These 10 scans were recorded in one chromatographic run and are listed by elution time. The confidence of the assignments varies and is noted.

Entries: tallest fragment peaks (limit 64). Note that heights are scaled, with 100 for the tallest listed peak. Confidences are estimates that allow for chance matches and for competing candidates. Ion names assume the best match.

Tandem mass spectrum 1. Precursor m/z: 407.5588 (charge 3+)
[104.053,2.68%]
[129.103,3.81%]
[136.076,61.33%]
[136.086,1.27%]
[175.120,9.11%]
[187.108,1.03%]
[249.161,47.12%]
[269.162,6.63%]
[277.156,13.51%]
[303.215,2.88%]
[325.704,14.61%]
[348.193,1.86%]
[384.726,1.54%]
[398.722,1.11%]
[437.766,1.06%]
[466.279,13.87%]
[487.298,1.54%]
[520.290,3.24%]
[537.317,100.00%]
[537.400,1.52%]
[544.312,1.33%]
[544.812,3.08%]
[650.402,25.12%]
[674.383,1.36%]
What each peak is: -
Potential peptides: no confident match

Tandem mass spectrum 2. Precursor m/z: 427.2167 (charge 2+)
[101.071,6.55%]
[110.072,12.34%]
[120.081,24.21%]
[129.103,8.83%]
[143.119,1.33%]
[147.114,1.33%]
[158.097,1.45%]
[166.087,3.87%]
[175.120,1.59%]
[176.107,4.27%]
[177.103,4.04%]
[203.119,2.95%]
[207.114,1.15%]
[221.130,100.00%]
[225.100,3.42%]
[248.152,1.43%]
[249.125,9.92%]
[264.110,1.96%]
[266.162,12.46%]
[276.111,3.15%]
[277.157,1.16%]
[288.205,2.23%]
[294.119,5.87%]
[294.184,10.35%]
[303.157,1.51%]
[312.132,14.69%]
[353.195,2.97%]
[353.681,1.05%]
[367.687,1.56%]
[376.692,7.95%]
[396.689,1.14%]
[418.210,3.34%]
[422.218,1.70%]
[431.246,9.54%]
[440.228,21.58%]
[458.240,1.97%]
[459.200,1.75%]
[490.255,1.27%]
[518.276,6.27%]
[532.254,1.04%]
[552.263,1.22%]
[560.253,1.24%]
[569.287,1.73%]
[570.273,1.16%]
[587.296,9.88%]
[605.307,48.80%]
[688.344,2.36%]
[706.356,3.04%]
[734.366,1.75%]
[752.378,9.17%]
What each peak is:
110.072: imm. H
120.081: imm. F
166.087: y1
221.130: a2
225.100: int SH
249.125: b2
266.162: int HK
277.157: y2-17
294.119: int SSH-18
294.184: y2
303.157: y5(2+)
312.132: int SSH
353.195: int SHK
367.687: y6-18(2+)
376.692: y6(2+)
418.210: prec-18(2+)
431.246: y3
440.228: int SSHK
459.200: int FSSH
518.276: y4
532.254: a5
560.253: b5
587.296: y5-18
605.307: y5
688.344: b6
734.366: y6-18
752.378: y6
Potential peptides:
1. TFSSHKF	99%
Modified residues: none | Molecular formula: C40H56N10O11 | Calculated monoisotopic mass: 852.4130 Da | Matched intensity: 85% | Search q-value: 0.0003

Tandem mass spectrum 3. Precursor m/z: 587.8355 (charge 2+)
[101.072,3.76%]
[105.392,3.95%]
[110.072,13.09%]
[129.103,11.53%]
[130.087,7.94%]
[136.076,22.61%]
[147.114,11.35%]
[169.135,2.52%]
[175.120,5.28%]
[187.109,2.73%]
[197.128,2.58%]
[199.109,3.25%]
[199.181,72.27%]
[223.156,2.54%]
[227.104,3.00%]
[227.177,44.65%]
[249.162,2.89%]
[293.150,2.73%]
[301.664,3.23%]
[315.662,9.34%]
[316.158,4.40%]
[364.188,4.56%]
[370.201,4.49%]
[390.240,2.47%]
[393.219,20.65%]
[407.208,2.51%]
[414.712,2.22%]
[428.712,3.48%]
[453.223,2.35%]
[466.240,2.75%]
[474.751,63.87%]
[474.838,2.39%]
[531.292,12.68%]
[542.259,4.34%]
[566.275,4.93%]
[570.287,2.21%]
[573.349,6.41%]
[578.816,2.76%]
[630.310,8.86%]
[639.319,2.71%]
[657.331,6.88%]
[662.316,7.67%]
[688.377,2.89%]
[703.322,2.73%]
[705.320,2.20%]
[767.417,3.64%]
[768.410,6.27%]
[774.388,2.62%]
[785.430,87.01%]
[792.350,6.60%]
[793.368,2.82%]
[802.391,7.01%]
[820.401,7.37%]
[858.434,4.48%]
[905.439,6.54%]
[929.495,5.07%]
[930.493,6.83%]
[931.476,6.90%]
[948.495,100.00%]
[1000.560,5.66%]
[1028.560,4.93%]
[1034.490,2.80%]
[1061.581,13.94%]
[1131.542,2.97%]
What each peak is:
129.103: y1-18
130.087: y1-17
136.076: imm. Y
147.114: y1
199.181: a2
227.177: b2
390.240: b3
393.219: y7(2+)
466.240: y8-17(2+)
474.751: y8(2+)
531.292: y9(2+)
573.349: y5
688.377: y6
767.417: y7-18
768.410: y7-17
785.430: y7
929.495: b8
930.493: y8-18
931.476: y8-17
948.495: y8
1000.560: a9
1028.560: b9
1061.581: y9
Potential peptides:
1. IIYPDRGNVK	99%
Modified residues: none | Molecular formula: C53H87N15O15 | Calculated monoisotopic mass: 1173.6506 Da | Matched intensity: 75% | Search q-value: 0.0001
Likely also present: HLHQNPELSYHEEK, charge 3, m/z 587.62; its peaks: y4 542.259, b5 630.310, y5 705.320, y7 905.439, y8 1034.490, y9 1131.542

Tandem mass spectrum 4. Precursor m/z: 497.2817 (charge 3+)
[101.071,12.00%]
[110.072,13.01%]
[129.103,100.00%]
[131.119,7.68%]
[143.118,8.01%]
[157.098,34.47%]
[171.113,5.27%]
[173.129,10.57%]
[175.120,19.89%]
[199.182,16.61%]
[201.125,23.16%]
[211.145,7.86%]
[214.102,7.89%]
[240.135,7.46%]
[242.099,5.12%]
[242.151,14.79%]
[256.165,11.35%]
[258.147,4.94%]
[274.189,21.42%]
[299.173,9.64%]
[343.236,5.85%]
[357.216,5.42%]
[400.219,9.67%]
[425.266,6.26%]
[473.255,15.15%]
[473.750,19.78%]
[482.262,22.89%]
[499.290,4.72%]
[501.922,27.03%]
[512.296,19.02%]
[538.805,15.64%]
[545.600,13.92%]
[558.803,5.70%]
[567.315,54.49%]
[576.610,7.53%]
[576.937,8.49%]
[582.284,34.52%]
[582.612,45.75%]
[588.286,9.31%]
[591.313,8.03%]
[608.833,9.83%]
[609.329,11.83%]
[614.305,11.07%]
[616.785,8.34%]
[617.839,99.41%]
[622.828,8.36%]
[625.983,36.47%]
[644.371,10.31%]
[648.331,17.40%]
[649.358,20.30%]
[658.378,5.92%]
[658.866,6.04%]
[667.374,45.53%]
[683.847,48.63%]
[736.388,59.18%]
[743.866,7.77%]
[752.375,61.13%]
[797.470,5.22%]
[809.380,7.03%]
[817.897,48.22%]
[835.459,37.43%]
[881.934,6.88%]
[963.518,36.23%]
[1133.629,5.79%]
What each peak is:
101.071: imm. Q
110.072: imm. H
129.103: a2
143.118: int GI-28
157.098: b2
171.113: int GI
173.129: int VT-28
175.120: y1
201.125: int VT
240.135: int VTG-18
242.151: int IQ
256.165: b3
258.147: int VTG
299.173: int GIQ
357.216: b4
400.219: int TGIQ
425.266: y3
473.255: y8-18(2+)
473.750: y8-17(2+)
482.262: y8(2+)
512.296: y4
538.805: y9(2+)
558.803: y10-17(2+)
567.315: y10(2+)
608.833: y11-18(2+)
609.329: y11-17(2+)
617.839: y11(2+)
649.358: y5
658.866: y12-17(2+)
667.374: y12(2+)
736.388: y6
835.459: y7
963.518: y8
1133.629: y10
Potential peptides:
1. GVVTGIQVSHSHIR	99%
Modified residues: none | Molecular formula: C64H108N22O19 | Calculated monoisotopic mass: 1488.8161 Da | Matched intensity: 60% | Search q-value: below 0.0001

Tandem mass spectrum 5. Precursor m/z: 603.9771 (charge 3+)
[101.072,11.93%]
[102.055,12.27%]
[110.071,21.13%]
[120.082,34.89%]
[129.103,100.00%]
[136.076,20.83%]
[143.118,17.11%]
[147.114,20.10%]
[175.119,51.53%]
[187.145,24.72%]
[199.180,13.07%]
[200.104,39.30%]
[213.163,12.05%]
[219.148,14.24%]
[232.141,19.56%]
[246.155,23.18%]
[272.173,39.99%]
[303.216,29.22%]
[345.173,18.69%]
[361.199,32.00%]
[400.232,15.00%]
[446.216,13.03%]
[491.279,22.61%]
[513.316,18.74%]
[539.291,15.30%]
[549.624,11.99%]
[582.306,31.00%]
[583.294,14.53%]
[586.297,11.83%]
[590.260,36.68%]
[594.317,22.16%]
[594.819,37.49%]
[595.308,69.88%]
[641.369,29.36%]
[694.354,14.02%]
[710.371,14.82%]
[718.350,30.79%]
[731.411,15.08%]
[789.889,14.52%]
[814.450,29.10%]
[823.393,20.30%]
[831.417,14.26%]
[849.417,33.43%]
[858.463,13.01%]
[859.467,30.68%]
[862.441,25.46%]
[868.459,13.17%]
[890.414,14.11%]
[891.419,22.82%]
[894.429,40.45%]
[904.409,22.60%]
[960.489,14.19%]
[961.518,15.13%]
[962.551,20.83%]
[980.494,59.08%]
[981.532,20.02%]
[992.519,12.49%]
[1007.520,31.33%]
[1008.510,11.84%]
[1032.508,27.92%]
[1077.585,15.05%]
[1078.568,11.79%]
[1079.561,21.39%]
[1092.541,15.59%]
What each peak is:
101.072: imm. Q
120.082: imm. F
136.076: imm. Y
175.119: y1
213.163: b2
232.141: y2
590.260: y5
718.350: y6
789.889: b13(2+)
814.450: b7
961.518: b8
Potential peptides:
1. LVRNPAYFMKDQDGR	99%
Modified residues: none | Molecular formula: C79H124N24O23S | Calculated monoisotopic mass: 1808.8992 Da | Matched intensity: 18% | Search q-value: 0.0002

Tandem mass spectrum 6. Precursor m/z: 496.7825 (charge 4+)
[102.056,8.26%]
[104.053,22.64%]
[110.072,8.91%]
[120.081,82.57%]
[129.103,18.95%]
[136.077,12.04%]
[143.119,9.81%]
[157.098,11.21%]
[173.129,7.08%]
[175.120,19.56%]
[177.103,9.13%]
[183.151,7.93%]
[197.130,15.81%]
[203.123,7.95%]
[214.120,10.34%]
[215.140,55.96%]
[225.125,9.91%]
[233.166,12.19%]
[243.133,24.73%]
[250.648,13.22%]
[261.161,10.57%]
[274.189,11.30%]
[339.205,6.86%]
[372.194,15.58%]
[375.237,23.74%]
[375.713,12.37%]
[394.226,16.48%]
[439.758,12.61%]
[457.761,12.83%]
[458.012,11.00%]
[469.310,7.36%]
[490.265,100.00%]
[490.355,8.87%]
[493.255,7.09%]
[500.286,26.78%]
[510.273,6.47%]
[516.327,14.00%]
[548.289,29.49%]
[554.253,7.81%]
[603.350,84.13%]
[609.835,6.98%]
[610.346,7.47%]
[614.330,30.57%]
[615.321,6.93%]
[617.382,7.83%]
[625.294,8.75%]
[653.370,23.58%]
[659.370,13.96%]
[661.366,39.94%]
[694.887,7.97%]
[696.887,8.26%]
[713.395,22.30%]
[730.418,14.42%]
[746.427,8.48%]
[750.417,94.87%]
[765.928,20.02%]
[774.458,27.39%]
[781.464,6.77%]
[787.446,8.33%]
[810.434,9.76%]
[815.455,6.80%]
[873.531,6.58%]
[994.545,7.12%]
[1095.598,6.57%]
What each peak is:
102.056: imm. E
104.053: imm. M
129.103: a2
157.098: b2
457.761: y19(4+)
458.012: y19(4+) isotope
510.273: y10(2+)
609.835: y12(2+)
617.382: y6
659.370: y13(2+)
694.887: y14(2+)
730.418: y15(2+)
746.427: y7
765.928: y16(2+)
815.455: y17(2+)
Potential peptides:
1. VGPTVAAAVAKAAMESGVARK	90%
Modified residues: none | Molecular formula: C85H150N26O26S | Calculated monoisotopic mass: 1983.0935 Da | Matched intensity: 15% | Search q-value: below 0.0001
Likely also present: RYIDLIVNPEVR, charge 3, m/z 496.29; its peaks: y1 175.120, y2 274.189, y4 500.286, b4 548.289, y5 614.330, b5 661.366, y6 713.395, b6 774.458

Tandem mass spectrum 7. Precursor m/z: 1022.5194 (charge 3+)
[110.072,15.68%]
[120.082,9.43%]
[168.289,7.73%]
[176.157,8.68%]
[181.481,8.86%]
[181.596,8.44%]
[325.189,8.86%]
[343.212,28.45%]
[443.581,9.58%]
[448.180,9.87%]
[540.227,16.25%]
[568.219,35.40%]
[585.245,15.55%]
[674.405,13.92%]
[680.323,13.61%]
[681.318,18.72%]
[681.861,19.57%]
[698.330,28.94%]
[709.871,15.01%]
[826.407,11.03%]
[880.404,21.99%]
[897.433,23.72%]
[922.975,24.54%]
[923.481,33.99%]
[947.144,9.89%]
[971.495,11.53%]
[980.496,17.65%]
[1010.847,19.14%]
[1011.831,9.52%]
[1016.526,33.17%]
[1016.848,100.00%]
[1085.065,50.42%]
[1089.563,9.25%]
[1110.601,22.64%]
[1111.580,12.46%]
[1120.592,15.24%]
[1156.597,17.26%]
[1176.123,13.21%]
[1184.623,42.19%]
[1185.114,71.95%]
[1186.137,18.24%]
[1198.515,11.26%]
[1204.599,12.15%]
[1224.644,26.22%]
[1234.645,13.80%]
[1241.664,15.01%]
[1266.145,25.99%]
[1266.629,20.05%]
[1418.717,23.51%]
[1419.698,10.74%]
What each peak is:
110.072: imm. H
120.082: imm. F
325.189: int PIN
343.212: y3
448.180: b4
568.219: b5-17
585.245: b5
674.405: y6
680.323: b6-18
698.330: b6
709.871: y13(2+)
880.404: b9-17
897.433: b9
922.975: y17(2+)
923.481: y17(2+) isotope
971.495: y18-17(2+)
1016.526: prec-18(3+)
1016.848: prec-17(3+)
1085.065: y20(2+)
1089.563: b11-18
1110.601: y10
1111.580: y21-18(2+)
1120.592: y21(2+)
1184.623: y23(2+)
1204.599: b12-17
1224.644: y11
1418.717: y13
Potential peptides:
1. QGDFHIGAAPINPSELGHNSSYVFALPAR	90%
Modified residues: none | Molecular formula: C138H205N39O41 | Calculated monoisotopic mass: 3064.5155 Da | Matched intensity: 63% | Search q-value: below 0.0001

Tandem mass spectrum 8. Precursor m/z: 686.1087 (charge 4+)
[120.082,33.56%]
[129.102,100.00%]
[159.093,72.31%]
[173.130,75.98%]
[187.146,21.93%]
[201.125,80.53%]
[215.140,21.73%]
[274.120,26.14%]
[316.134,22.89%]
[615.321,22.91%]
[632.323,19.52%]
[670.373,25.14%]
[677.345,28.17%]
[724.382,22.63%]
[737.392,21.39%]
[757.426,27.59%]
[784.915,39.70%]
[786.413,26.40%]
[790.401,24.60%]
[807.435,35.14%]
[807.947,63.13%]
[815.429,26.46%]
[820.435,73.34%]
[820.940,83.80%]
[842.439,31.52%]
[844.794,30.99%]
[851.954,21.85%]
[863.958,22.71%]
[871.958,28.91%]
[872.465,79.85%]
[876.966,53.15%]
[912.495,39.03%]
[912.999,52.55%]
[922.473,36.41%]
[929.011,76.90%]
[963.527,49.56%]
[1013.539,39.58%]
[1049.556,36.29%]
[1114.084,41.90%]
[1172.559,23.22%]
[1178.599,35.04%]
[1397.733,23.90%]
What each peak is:
120.082: imm. F
129.102: y1-18
159.093: imm. W
173.130: a2
201.125: b2
784.915: y13(2+)
820.435: y14(2+)
820.940: y14(2+) isotope
876.966: y15(2+)
912.495: y16(2+)
912.999: y16(2+) isotope
1013.539: y18(2+)
Potential peptides:
1. ISWEEATTAIAENFRKAQEKYGAK	90%
Modified residues: none | Molecular formula: C122H189N33O39 | Calculated monoisotopic mass: 2740.3820 Da | Matched intensity: 43% | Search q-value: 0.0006

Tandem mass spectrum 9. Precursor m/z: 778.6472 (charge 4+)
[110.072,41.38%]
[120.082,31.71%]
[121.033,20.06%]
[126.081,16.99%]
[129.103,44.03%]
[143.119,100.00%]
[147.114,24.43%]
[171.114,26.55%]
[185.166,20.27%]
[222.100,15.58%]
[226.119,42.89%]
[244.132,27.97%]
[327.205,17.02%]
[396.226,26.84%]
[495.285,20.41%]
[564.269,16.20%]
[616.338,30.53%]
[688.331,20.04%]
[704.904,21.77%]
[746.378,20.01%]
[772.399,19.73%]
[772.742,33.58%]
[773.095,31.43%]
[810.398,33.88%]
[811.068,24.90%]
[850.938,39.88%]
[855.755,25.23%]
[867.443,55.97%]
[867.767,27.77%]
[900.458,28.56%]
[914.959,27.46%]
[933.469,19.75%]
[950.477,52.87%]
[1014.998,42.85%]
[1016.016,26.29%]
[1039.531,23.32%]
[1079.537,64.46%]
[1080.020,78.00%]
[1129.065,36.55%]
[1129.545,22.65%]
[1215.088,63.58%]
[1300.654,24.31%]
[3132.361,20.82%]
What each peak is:
110.072: imm. H
143.119: a2
171.114: b2
226.119: int GSV-18
244.132: int GSV
327.205: int VGIG
396.226: b5-18
495.285: b6-18
810.398: y22(3+)
850.938: y15(2+)
914.959: y16(2+)
950.477: y17(2+)
1014.998: y18(2+)
1079.537: y19(2+)
1129.065: y20(2+)
1215.088: y22(2+)
Potential peptides:
1. GIGSVVGIGDVEEAQAALAKHYDEWANGVR	90%
Modified residues: none | Molecular formula: C136H211N39O45 | Calculated monoisotopic mass: 3110.5421 Da | Matched intensity: 47% | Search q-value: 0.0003

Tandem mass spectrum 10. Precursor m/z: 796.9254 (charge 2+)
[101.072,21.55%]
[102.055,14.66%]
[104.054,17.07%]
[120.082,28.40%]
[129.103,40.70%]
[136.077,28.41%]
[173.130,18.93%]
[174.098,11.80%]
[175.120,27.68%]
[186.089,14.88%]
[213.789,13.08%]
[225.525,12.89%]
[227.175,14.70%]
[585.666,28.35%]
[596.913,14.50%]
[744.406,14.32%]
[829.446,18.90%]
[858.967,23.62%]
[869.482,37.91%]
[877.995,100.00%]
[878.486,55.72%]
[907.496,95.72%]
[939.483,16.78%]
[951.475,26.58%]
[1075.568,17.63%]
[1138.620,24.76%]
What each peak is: -
Potential peptides: not identified

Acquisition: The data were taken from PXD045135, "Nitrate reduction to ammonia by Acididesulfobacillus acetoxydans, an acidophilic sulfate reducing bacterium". Derived from Acididesulfobacillus acetoxydans. Digestion: trypsin. The instrument was Orbitrap Exploris 480, and the fragmentation method was HCD.